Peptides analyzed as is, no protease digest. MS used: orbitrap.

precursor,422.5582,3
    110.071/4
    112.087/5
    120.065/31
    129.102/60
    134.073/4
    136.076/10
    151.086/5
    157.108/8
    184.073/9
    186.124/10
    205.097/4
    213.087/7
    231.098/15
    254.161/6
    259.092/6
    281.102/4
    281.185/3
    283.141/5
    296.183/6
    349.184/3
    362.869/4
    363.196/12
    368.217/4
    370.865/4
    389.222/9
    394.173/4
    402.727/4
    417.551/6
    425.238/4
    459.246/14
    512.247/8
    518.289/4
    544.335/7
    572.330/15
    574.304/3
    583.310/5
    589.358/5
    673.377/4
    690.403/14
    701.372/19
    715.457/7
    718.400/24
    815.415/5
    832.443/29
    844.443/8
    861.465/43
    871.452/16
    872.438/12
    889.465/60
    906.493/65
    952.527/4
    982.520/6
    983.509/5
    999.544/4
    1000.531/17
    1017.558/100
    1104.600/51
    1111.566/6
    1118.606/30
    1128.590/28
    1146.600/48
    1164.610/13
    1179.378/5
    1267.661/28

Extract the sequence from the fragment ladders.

The precursor at m/z 422.5582 with charge 3+ has a neutral mass of 1264.653 Da.

Start at 1.007 (a proton) and follow the b series from the N-terminus:
b? 589.358: +588.351 = an open gap
b? 718.400: +129.042 = E
b? 832.443: +114.043 = N
b? 889.465: +57.022 = G
b? 1017.558: +128.093 = K
b? 1146.600: +129.042 = E
(MH+ - H2O) less the final b ion: 101.05 = T

Partial sequence: [gap 588.351]ENGKET.

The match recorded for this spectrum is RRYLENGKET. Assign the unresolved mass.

The gap of 588.351 is RRYL, calculated 588.350.
The whole peptide comes to 1264.652 Da, against 1264.653 measured.

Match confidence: 99%
Ion assignments: 120.065: y1 | 157.108: b2^2+ | 589.358: b4 | 718.400: b5 | 832.443: b6 | 889.465: b7 | 1017.558: b8 | 1146.600: b9 | 231.098: y2-18 | 296.183: b2-17 | 459.246: b3-17 | 572.330: b4-17 | 701.372: b5-17 | 815.415: b6-17 | 871.452: b7-18 | 872.438: b7-17 | 999.544: b8-18 | 1000.531: b8-17 | 1128.590: b9-18 | 690.403: a5 | 861.465: a7 | 1118.606: a9 | 186.124: internal-GK | 112.087: R-17 immonium | 136.076: Y immonium